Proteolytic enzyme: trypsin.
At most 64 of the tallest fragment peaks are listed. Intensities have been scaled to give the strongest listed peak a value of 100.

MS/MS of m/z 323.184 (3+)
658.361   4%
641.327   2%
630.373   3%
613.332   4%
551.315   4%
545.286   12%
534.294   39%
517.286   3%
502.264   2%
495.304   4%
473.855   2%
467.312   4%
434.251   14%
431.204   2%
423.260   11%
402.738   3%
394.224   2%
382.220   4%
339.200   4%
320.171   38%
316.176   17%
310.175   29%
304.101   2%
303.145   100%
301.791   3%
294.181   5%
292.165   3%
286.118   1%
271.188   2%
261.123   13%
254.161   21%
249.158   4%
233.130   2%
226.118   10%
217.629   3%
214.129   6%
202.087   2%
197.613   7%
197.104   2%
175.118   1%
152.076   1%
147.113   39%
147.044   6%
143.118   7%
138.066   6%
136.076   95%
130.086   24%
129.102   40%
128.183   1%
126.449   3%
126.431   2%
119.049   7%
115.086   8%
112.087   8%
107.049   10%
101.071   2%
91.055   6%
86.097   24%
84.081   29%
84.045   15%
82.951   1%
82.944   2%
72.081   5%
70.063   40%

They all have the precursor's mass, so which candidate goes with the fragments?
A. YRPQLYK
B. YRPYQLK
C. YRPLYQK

Which one? A, YRPQLYK. Matched b and y ion counts: 8 for A, 4 for B and 4 for C.

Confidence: 99%
Annotation: y1 at 147.11 | y2 at 310.18 | y3 at 423.26 | y4 at 551.32 | y6(2+) at 402.74 | b2 at 320.17 | b4 at 545.29 | b5 at 658.36 | y1-18 at 129.10 | y1-17 at 130.09 | y2-18 at 292.17 | y4-17 at 534.29 | y5-17(2+) at 316.18 | y6-17(2+) at 394.22 | b2-17 at 303.15 | b2-17(2+) at 152.08 | a4 at 517.29 | a5 at 630.37 | int(PQ) at 226.12 | int(RP) at 254.16 | int(PQL) at 339.20 | int(RPQ) at 382.22 | int(RPQL) at 495.30 | int(PQLY) at 502.26 | imm(P) at 70.06 | imm(Q-17) at 84.05 | imm(K-17) at 84.08 | imm(L/I) at 86.10 | imm(Q) at 101.07 | imm(R-17) at 112.09 | imm(Y) at 136.08